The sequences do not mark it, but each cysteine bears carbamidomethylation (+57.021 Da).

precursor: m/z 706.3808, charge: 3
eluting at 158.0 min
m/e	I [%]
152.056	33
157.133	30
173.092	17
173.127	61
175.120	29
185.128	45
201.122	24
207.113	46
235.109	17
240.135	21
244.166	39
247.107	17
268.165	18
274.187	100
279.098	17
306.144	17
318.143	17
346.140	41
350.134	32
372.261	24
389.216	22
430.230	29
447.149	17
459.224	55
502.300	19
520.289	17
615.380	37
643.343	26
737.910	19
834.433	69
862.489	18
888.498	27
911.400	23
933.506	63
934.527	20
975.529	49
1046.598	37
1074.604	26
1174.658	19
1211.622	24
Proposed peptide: [-17.0265]-QYALALTAQQLVGEFEKPK - 0.99
PTMs: cyclisation to pyroglutamate on the N-terminus; Molecular formula: C98H153N23O29; Calculated mass: 2116.1205 Da; Mass error: +0.1 ppm; Cleavages seen: 10 of 18; Source protein: 4Fe-4S ferredoxin, iron-sulfur binding protein (Rmet_2764, Q1LJN9); Residues: 308-326; Species: Cupriavidus metallidurans; Order not fixed by the main ion series: Q1-A3, A5-L6, T7-Q9, E14-E16, P18-K19
Interpreted peaks: y2 = 244.166, a2 = 247.107, a3 = 318.143, b3 = 346.140, y3 = 372.261, y6++ = 389.216, b4 = 459.224, b6 = 643.343, y13++ = 737.910, y7 = 834.433, y8 = 933.506, y9 = 1046.598, y10 = 1174.658

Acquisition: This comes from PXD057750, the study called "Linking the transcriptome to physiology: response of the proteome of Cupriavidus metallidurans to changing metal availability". The sample material stems from Cupriavidus metallidurans CH34. The sample: medium: Tris-buffered mineral salt medium with sodium gluconate. Protease used: trypsin. Instrument = Orbitrap Exploris 480; fragmentation = HCD.